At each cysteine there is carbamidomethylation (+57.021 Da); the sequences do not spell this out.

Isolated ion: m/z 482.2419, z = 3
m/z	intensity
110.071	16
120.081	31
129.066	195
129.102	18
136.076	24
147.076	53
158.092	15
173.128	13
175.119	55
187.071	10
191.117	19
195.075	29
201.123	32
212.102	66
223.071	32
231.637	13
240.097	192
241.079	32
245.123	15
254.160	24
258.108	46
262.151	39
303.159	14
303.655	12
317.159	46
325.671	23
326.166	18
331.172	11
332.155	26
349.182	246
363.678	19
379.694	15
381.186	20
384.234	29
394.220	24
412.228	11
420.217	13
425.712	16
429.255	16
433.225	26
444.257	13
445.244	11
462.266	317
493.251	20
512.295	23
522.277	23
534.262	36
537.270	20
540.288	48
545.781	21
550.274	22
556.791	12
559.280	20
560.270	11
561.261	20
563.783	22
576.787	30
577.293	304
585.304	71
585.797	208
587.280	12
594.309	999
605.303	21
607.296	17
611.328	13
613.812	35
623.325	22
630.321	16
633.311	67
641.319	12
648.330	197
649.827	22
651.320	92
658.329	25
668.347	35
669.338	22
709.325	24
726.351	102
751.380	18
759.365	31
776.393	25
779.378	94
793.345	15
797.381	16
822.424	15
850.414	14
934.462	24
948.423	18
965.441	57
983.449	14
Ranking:
- EQPRGTQADLSSR (confidence 99%)
Modified residues: none | Calculated mass: 1443.7066 Da | Bond coverage: 11 of 12 | Observed mass: 1443.704 Da | Order not shown by the fragments: G5-T6
Peak labels: 594.309 = y11²⁺; 462.266 = y4; 577.293 = y5; 349.182 = y3; 585.797 = y11-NH3²⁺; 648.330 = y6; 240.097 = b2-H2O; 779.378 = b7-H2O; 651.320 = b6-H2O; 585.304 = y11-H2O²⁺; 965.441 = b9-H2O; 175.119 = y1; 540.288 = internal-PRGTQ; 258.108 = b2; 262.151 = y2; 241.079 = b2-NH3; 201.123 = internal-LS; 759.365 = y7-NH3; 332.155 = y3-NH3; 658.329 = y12²⁺; 776.393 = y7; 254.160 = internal-PR; 934.462 = y9; 649.827 = y12-NH3²⁺; 669.338 = b6; 550.274 = b5-H2O; 545.781 = y10²⁺; 537.270 = y10-NH3²⁺; 559.280 = y5-H2O; 493.251 = b4-H2O; 326.166 = b6-H2O²⁺; 425.712 = b8-H2O²⁺; 797.381 = b7; 630.321 = y6-H2O; 245.123 = y2-NH3; 379.694 = y7-H2O²⁺; 158.092 = y1-NH3; 983.449 = b9; 850.414 = b8-H2O; 611.328 = internal-PRGTQA; 173.128 = internal-LS-CO; 444.257 = y4-H2O; 231.637 = y4²⁺; 331.172 = y3-H2O; 445.244 = y4-NH3; 412.228 = internal-PRGT; 560.270 = y5-NH3; 187.071 = internal-AD

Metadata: Recorded for this sample: run type: standard. For these spectra the fragmentation method was HCD. Sample: chemically synthesised peptides.